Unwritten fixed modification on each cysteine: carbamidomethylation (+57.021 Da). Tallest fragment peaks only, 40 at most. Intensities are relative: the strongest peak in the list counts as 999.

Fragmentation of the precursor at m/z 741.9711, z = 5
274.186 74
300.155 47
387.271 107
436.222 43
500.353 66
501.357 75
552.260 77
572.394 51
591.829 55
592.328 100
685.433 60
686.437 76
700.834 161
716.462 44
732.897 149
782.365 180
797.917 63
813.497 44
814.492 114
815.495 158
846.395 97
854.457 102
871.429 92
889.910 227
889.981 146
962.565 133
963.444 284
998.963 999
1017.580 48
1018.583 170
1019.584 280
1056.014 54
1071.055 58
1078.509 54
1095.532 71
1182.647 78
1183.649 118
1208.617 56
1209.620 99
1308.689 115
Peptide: none found
Observed mass: 3704.819 Da

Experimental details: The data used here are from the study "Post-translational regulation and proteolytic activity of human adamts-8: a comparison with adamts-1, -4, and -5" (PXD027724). The sample originates from Homo sapiens. The study characterises the regulation and substrates of the secreted protease ADAMTS8 and compares it with ADAMTS1, 4 and 5. Recombinant osteopontin was digested in vitro with purified ADAMTS8 for 2 h or 24 h, and the cleavage products were analysed by LC-MS/MS to map cleavage sites using semi-tryptic peptides. In vitro digests were reduced, alkylated and trypsin-digested in urea, then desalted on C18 Sep-Pak. Analysed by nano-LC C18 90-min gradient on an Orbitrap Fusion Lumos with data-dependent CID ion-trap MS/MS, label-free. Conditions of this sample: material: recombinant osteopontin in vitro digest; treatment: ADAMTS8 digestion. Enzyme: trypsin. Spectra were acquired by CID fragmentation; the instrument was Orbitrap Fusion Lumos.